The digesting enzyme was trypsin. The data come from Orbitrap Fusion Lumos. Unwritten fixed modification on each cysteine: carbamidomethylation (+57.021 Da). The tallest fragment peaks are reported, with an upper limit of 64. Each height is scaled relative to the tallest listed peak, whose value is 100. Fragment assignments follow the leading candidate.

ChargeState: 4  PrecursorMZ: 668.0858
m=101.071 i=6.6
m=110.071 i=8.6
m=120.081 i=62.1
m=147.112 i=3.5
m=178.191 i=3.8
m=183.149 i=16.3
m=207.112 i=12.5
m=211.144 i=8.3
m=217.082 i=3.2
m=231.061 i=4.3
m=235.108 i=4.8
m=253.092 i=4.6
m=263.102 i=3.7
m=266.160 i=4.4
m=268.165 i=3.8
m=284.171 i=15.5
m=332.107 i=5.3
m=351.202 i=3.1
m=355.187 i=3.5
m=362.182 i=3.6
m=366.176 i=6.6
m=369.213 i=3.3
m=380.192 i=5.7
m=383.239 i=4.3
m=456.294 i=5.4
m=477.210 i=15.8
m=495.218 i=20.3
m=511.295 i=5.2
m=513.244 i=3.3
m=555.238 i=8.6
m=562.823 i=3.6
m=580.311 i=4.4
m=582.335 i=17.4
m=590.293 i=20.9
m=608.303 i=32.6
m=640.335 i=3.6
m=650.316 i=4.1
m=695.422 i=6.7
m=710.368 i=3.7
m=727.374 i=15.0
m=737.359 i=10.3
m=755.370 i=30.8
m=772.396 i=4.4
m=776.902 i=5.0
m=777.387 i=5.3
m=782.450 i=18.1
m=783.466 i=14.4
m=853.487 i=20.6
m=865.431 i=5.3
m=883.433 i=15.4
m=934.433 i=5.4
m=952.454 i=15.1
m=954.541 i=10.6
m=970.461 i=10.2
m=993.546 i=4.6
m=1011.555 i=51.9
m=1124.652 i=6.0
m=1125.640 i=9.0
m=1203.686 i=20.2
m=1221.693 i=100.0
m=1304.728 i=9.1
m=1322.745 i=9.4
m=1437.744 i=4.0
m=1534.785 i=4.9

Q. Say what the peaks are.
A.
m/z 147.11: y1
m/z 284.17: y2
m/z 383.24: y3
m/z 511.30: y4
m/z 582.34: y5
m/z 695.42: y6
m/z 782.45: y7
m/z 853.49: y8
m/z 954.54: y9
m/z 1011.56: y10
m/z 562.82: y11++
m/z 1221.69: y12
m/z 1322.75: y13
m/z 776.90: y15++
m/z 380.19: b3
m/z 495.22: b4
m/z 608.30: b5
m/z 755.37: b6
m/z 883.43: b7
m/z 970.46: b8
m/z 266.16: y2-H2O
m/z 993.55: y10-H2O
m/z 1203.69: y12-H2O
m/z 1304.73: y13-H2O
m/z 1534.79: y15-H2O
m/z 362.18: b3-H2O
m/z 477.21: b4-H2O
m/z 590.29: b5-H2O
m/z 737.36: b6-H2O
m/z 952.45: b8-H2O
m/z 580.31: a5
m/z 727.37: a6
m/z 183.15: internal-PL-CO
m/z 207.11: internal-SF-CO
m/z 211.14: internal-PL
m/z 217.08: internal-DT
m/z 231.06: internal-DD
m/z 235.11: internal-SF
m/z 253.09: internal-HD
m/z 263.10: internal-FD
m/z 268.17: internal-PLG
m/z 332.11: internal-DDT
m/z 366.18: internal-IHD
m/z 369.21: internal-TPLG
m/z 513.24: internal-HDLF
m/z 101.07: imm Q
m/z 110.07: imm H
m/z 120.08: imm F

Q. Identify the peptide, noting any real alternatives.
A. EIHDLFQSFDDTPLGTASLAQVHK
Match confidence: confident
Next best: n/a

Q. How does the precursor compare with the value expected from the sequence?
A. The theoretical value, m/z 668.0856, yields a relative error of +0.3 ppm.

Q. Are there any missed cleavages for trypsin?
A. Missed cleavages: none.